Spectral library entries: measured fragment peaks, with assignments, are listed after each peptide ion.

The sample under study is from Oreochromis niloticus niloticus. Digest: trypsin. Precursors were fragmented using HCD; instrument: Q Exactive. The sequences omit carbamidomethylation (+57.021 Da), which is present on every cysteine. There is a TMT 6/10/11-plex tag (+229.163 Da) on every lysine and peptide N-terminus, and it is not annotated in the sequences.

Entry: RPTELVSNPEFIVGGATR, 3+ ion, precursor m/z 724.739
101.0714 7
102.0555 7 imm(E)
110.0717 21
112.0873 6 imm(R-NH3)
115.0868 6
120.0811 41 imm(F)
133.0433 6
136.0762 7
156.0769 6
158.0930 9 y1-NH3
159.0918 7
173.1499 9
175.1194 42 y1
175.1569 9
176.1600 9
185.1654 5
188.1600 8
199.1082 28 internal PT
212.1034 6 internal NP
227.1029 49 internal PE
230.1705 100 whole tag
233.1655 10 internal FI-CO
248.1814 21
259.1405 12 y2-NH3
261.1595 7 internal FI
285.1558 5 internal VGGA
307.0930 10
315.2599 22
331.2179 9
343.2137 20
343.2549 41
357.2115 39 b4++
374.1717 33 internal PEF
376.2766 20
386.2725 15 b1
399.7562 17
400.2788 16
401.2797 21
404.2266 12 y4
413.7534 36 b5++
444.2213 8 y5-NH3
449.2903 22
459.2621 6
461.2477 71 y5
463.2874 32 b6++
487.2563 7 internal PEFI
492.8069 14
497.7990 22 b7-H2O++
506.8041 32 b7++
514.7806 5 y10-H2O++
519.3518 6
520.3536 15
523.7863 12 y10++
540.8245 5
541.3196 5
547.3467 11
548.3486 36
549.8283 16
554.8206 20 b8-H2O++
555.3168 22 b8-NH3++
560.3165 90 y6
563.7822 6
563.8254 75 b8++
612.3522 13 b9++
621.4024 6
649.3974 19
662.8757 21
668.3593 11 b10-NH3++
673.4011 56 y7
676.8738 69 b10++
680.4023 5
696.3897 13 b4-NH3
706.4200 8
713.4174 16 b4
718.7330 5 parent-H2O+++
719.0646 14 parent-NH3+++
736.4118 11
750.4078 24 b11++
798.5070 5 a5
806.9489 9 b12++
809.4736 9 b5-NH3
820.4696 84 y8
826.5010 18 b5
897.5757 9 a6
925.5719 14 b6
931.4985 9 y9-H2O
949.5105 24 y9
984.6096 7 a7
994.5921 8 b7-H2O
1009.5486 5
1012.6022 13 b7
1029.6365 7
1046.5646 69 y10
1098.6497 19 a8
1109.6239 6 b8-NH3
1126.6440 47 b8
1160.6068 6 y11
1247.6371 16 y12
1292.7446 6
1352.7407 9 b10
Certainty: 99%

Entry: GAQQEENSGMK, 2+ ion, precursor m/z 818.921
112.2201 9
121.0288 14
124.8512 8
137.2297 6
138.0552 98
138.0694 7
140.3589 7
165.6963 7
168.0660 41
186.0765 15
204.0873 78
204.5561 7
223.6940 6
230.1706 100 whole tag
258.8046 7
274.0932 41
278.0990 7
287.1921 11 b1
355.4914 7
358.2301 14 b2
376.2762 36 y1
406.8236 7
486.2899 43 b3
507.3204 8 y2
614.3480 14 b4
651.3723 8 y4
765.4122 10 y5
810.4132 40 parent-NH3++
813.3885 9
894.4595 12 y6
922.5589 11
1023.4992 11 y7
1045.5214 9
1132.1740 9
1177.3011 8
1407.6697 16
1479.7106 29
1480.7125 61
Certainty: 99%